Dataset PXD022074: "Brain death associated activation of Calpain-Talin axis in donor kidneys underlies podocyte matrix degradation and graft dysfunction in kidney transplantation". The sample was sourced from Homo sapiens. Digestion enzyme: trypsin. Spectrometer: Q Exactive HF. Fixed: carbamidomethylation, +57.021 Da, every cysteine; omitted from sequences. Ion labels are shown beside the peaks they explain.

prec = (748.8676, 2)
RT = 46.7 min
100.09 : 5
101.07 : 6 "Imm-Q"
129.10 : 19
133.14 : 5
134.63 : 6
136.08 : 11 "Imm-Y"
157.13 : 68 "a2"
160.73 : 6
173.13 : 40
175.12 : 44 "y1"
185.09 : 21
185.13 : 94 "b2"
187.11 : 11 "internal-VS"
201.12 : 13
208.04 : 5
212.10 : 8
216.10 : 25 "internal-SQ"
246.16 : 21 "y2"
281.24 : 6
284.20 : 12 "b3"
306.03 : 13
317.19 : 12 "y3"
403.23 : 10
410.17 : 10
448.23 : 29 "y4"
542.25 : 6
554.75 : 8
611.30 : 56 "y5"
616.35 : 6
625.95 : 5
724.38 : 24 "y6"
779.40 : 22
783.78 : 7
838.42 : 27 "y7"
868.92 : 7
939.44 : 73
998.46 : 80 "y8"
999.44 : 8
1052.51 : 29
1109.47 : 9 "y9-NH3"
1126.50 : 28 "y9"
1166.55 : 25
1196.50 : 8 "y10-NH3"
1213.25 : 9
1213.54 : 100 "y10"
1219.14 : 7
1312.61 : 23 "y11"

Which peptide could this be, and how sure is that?
ALVSQCNLYMAAR
Probability: 90%